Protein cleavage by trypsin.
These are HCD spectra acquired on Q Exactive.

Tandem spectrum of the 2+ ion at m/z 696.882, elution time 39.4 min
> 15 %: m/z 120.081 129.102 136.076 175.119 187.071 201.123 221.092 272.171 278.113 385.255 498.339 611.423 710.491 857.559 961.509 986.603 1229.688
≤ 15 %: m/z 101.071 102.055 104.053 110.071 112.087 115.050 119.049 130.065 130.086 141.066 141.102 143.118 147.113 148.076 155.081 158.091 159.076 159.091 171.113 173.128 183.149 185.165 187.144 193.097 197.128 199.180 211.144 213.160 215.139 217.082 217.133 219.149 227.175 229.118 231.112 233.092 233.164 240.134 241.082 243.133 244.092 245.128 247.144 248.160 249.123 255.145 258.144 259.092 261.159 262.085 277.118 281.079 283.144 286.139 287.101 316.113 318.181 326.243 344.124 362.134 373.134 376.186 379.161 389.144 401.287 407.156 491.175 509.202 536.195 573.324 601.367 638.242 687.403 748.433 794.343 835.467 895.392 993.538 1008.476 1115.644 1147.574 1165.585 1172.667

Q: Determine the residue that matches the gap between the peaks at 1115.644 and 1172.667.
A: The gap comes to 57.023. The residue that fits is glycine (G), residue mass 57.021.

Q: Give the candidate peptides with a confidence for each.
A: {"YGGEEFVILLPR": "firm, 99%"}

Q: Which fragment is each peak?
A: y1 = 175.119 | y2 = 272.171 | y3 = 385.255 | y4 = 498.339 | y5 = 611.423 | y6 = 710.491 | y7 = 857.559 | y8 = 986.603 | y9 = 1115.644 | y10 = 1172.667 | y11 = 1229.688 | b2 = 221.092 | b3 = 278.113 | b4 = 407.156 | b5 = 536.195 | y1-NH3 = 158.091 | y2-NH3 = 255.145 | b4-H2O = 389.144 | a2 = 193.097 | a4 = 379.161 | internal GG = 115.050 | internal GE-CO = 159.076 | internal LP-CO = 183.149 | internal VI-CO = 185.165 | internal GE = 187.071 | internal IL-CO = 199.180 | internal LP = 211.144 | internal VI = 213.160 | internal FV-CO = 219.149 | internal IL = 227.175 | internal EE-H2O = 241.082 | internal GGE = 244.092 | internal FV = 247.144 | internal EF-CO = 249.123 | internal EE = 259.092 | internal EF = 277.118 | internal GEE = 316.113 | internal VIL = 326.243 | internal GGEE = 373.134 | internal EFV = 376.186 | imm. E = 102.055 | imm. R-NH3 = 112.087 | imm. F = 120.081 | imm. Y = 136.076